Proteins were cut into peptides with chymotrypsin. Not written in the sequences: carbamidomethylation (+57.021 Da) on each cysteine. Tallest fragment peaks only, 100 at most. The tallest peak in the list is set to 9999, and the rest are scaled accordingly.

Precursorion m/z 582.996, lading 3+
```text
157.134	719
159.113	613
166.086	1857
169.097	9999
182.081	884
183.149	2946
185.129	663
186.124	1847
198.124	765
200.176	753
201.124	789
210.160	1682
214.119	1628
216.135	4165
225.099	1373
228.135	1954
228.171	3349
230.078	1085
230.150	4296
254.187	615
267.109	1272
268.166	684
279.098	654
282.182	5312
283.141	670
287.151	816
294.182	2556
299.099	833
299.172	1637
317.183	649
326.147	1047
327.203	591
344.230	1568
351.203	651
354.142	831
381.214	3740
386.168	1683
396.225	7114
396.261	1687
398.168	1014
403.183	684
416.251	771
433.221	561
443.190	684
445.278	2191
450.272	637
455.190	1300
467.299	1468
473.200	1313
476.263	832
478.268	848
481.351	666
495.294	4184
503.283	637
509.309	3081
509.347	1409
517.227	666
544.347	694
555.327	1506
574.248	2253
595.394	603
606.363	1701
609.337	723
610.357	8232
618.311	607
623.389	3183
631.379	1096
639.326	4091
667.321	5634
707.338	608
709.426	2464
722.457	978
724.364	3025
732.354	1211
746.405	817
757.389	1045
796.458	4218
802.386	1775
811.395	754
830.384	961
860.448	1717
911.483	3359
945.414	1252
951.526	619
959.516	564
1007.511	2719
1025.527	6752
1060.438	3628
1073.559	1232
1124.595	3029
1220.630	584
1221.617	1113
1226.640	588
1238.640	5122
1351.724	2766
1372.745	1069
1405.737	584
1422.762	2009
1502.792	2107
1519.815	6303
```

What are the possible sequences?
KVPAINVNDSVTKSKF (near certain, 99%)

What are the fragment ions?
* 157.134 = int. AI-CO
* 166.086 = y1
* 169.097 = int. PA
* 185.129 = int. AI
* 186.124 = int. NV-CO
* 198.124 = int. KS-H2O
* 200.176 = a2
* 201.124 = int. VT
* 210.160 = b2-H2O
* 214.119 = int. NV
* 216.135 = int. KS
* 228.135 = int. IN
* 228.171 = b2
* 230.078 = int. ND
* 230.150 = int. TK
* 268.166 = int. VPA
* 282.182 = int. PAI
* 294.182 = y2
* 299.172 = int. AIN
* 317.183 = int. TKS
* 327.203 = int. INV
* 344.230 = int. KSK
* 381.214 = y3
* 396.225 = int. PAIN
* 396.261 = b4
* 403.183 = int. DSVT
* 416.251 = int. SVTK
* 443.190 = int. NVND
* 445.278 = int. TKSK
* 476.263 = b9^2
* 481.351 = a5
* 495.294 = int. PAINV
* 509.309 = y4
* 509.347 = b5
* 595.394 = a6
* 606.363 = b6-NH3
* 609.337 = int. PAINVN
* 610.357 = y5
* 623.389 = b6
* 709.426 = y6
* 722.457 = b7
* 796.458 = y7
* 911.483 = y8
* 951.526 = b9
* 1007.511 = y9-H2O
* 1025.527 = y9
* 1124.595 = y10
* 1220.630 = y11-H2O
* 1221.617 = y11-NH3
* 1238.640 = y11
* 1351.724 = y12
* 1405.737 = y13-NH3
* 1422.762 = y13
* 1502.792 = y14-NH3
* 1519.815 = y14

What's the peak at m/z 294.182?
The ion y2 gives the peak at m/z 294.182; it corresponds to the last 2 residues (KF), charge 1+.

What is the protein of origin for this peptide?
Adenosylhomocysteinase (ahcy-1, P27604), residues 176 to 191.

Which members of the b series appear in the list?
b2, b4, b5, b6, b7 and b9.

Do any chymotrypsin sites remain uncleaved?
Zero missed sites.